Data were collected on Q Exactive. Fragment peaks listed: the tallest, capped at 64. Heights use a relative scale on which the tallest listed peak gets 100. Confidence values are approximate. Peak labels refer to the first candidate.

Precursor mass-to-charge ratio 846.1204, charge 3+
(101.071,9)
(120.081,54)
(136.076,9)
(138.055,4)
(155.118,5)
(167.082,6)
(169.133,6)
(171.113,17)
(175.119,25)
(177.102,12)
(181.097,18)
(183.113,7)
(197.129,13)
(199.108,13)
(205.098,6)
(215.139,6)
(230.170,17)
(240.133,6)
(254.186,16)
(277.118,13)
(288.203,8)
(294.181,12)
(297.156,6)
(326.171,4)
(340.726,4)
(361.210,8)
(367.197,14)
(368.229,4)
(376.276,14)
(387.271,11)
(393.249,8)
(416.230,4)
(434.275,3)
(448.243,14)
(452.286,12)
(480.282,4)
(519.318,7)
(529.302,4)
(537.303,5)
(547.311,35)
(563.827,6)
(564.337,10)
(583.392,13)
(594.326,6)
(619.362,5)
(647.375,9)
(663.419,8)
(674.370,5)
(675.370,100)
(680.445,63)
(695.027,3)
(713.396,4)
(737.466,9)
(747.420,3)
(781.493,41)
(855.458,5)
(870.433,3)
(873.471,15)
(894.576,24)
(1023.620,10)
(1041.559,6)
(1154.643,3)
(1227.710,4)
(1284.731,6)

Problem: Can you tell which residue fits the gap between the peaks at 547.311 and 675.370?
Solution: The gap comes to 128.059. The residue that fits is glutamine (Q), residue mass 128.059.

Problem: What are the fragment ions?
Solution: Imm-Q at 101.071, Imm-F at 120.081, internal PV-CO at 169.133, internal LG at 171.113, y1 at 175.119, internal GF-CO at 177.102, internal PT-H2O at 181.097, internal PV at 197.129, internal PT at 199.108, internal GF at 205.098, internal IT at 215.139, cleaved tag at 230.170, internal FE at 277.118, y2 at 288.203, internal PPV at 294.181, y6 2+ at 340.726, b1 at 361.210, y3 at 387.271, internal PPVV at 393.249, b2 at 448.243, a3 at 519.318, b3-H2O at 529.302, b3 at 547.311, y5 at 583.392, a4 at 647.375, y6-NH3 at 663.419, b4 at 675.370, y6 at 680.445, y7 at 781.493, b6-H2O at 855.458, b6 at 873.471, y8 at 894.576, y9 at 1023.620, b8-H3PO4 at 1041.559, b9-H3PO4 at 1154.643, y11 at 1227.710, y12 at 1284.731

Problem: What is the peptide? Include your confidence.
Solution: (tmt)-MSVQPTVS(ph)LGGFEITPPVVLR
Reliability: 95%
Close rivals: -

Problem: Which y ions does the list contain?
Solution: y1, y2, y3, y5, y6, y7, y8, y9, y11 and y12.